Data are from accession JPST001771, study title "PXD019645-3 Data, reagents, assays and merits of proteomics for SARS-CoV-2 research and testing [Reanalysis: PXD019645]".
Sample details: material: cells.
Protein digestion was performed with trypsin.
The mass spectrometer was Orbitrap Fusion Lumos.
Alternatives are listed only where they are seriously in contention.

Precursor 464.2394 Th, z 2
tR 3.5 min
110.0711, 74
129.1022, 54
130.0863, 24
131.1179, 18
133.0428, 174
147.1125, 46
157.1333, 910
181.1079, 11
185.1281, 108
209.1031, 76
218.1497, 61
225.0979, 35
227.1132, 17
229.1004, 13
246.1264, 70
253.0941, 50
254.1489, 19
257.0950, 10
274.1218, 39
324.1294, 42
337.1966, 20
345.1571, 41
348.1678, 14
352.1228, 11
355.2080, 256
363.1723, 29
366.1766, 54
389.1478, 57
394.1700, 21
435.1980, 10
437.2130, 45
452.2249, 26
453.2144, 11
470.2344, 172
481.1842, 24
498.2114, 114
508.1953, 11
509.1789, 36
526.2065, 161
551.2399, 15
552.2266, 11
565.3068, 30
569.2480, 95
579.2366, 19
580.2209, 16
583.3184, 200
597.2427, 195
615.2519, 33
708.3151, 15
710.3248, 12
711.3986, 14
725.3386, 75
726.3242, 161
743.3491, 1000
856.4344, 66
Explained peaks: 147.11 y1, 218.15 y2, 355.21 y3, 470.23 y4, 583.32 y5, 743.35 y6, 856.43 y7, 185.13 b2, 345.16 b3, 710.32 b6, 129.10 y1-H2O, 130.09 y1-NH3, 337.20 y3-H2O, 452.22 y4-H2O, 565.31 y5-H2O, 725.34 y6-H2O, 726.32 y6-NH3, 363.17 y6-H2O++, 157.13 a2, 181.11 HA-CO internal, 209.10 HA internal, 225.10 DH-CO internal, 246.13 IC(cam)-CO internal, 253.09 DH internal, 274.12 IC(cam) internal, 324.13 DHA internal, 366.18 LDH internal, 389.15 C(cam)LD internal, 437.21 LDHA internal, 526.21 C(cam)LDH internal, 110.07 immonium H, 133.04 immonium C(cam)
Rank 1: AIC(cam)LDHAK, probability 99%
Theoretical neutral mass: 926.4644 Da; Precursor error: -0.2 ppm; Bond coverage: 7 of 7; Order not fixed by the main ion series: none